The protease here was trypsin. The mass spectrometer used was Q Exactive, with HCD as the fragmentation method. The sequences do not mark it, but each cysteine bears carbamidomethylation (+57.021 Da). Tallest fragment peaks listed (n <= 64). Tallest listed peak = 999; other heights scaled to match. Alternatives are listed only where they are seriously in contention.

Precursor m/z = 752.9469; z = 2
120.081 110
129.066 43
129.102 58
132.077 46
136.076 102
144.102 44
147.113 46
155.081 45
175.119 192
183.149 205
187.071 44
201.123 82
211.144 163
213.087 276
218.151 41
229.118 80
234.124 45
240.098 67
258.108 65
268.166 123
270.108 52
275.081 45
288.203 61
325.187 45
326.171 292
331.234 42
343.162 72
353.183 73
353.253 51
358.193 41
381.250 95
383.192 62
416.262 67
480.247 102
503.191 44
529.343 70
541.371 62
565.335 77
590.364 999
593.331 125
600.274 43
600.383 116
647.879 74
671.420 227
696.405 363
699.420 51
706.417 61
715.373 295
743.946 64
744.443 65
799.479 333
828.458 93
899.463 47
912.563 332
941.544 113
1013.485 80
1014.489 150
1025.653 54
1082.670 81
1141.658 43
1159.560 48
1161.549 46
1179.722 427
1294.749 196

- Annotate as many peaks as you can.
  175.119 is y1; 288.203 is y2; 416.262 is y3; 529.343 is y4; 600.383 is y5; 671.420 is y6; 799.479 is y7; 912.563 is y8; 1025.653 is y9; 1082.670 is y10; 1179.722 is y11; 590.364 is y11^2+; 1294.749 is y12; 647.879 is y12^2+; 696.405 is y13^2+; 211.144 is b2; 326.171 is b3; 480.247 is b5; 593.331 is b6; 706.417 is b7; 183.149 is a2; 565.335 is a6; 743.946 is precursor-18^2+; 155.081 is int PG; 213.087 is int PD; 268.166 is int PGL; 270.108 is int DPG; 381.250 is int PGLL; 383.192 is int DPGL; 744.443 is precursor-18^2+ isotope

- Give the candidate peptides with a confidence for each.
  {"LPDPGLLQAALQLR": 0.99}

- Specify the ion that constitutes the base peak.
  At m/z 590.364 the ion is y11^2+, which denotes the last 11 residues (PGLLQAALQLR), charge 2+.

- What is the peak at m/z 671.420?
  m/z 671.420 is labelled y6, which refers to the last 6 residues (AALQLR), charge 1+.

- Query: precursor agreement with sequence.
  From the calculated m/z, 752.9459, an error of +1.3 ppm follows.

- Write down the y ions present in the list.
  y1, y2, y3, y4, y5, y6, y7, y8, y9, y10, y11, y12 and y13.